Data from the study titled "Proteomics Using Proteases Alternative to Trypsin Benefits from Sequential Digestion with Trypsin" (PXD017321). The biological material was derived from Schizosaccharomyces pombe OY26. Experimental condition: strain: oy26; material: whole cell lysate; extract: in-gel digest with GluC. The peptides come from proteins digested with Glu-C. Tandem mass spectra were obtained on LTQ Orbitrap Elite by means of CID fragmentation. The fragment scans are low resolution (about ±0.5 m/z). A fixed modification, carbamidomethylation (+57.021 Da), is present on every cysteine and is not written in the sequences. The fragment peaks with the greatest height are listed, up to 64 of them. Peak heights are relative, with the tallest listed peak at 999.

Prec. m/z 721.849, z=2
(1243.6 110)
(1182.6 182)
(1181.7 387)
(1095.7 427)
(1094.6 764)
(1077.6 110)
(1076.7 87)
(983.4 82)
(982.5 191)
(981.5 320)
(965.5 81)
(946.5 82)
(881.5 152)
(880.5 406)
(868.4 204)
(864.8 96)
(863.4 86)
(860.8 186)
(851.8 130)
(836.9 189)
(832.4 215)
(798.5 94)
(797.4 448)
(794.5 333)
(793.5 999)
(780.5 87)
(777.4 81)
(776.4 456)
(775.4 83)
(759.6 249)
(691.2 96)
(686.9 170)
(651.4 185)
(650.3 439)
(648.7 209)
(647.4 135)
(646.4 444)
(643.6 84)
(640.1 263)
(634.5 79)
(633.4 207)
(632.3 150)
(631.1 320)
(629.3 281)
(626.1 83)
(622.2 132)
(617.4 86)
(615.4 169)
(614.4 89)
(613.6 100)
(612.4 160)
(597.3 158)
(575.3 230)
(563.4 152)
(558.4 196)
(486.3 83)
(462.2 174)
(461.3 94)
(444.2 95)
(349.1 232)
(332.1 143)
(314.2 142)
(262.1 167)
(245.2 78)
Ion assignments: {"262.1": "y2 +NE", "349.1": "y3 +S", "462.2": "y4 +L", "563.4": "y5 +T", "650.3": "y6 +S", "797.4": "y7 +F", "868.4": "y8 +A", "982.5": "y9 +N", "1243.6": "y11 +NF", "314.2": "b3 +AKN", "461.3": "b4 +F", "575.3": "b5 +N", "646.4": "b6 +A", "793.5": "b7 +F", "880.5": "b8 +S", "981.5": "b9 +T", "1094.6": "b10 +L", "1181.7": "b11 +S", "245.2": "y2-NH3", "633.4": "y6-NH3", "558.4": "b5-NH3", "629.3": "b6-NH3", "775.4": "b7-H2O", "776.4": "b7-NH3", "863.4": "b8-NH3", "1076.7": "b10-H2O", "1077.6": "b10-NH3", "444.2": "y4-H2O or b4-NH3", "634.5": "y6-NH3 iso1", "647.4": "b6 iso1", "651.4": "y6 iso1", "777.4": "b7-NH3 iso1", "794.5": "b7 iso1", "798.5": "y7 iso1", "881.5": "b8 iso1", "983.4": "y9 iso1", "1095.7": "b10 iso1", "1182.6": "b11 iso1"}
Best match: AKNFNAFSTLSNE - secure, 99%
Chemical formula: C63H95N17O22
Monoisotopic mass: 1441.6838 Da
Protein's organism: Schizosaccharomyces pombe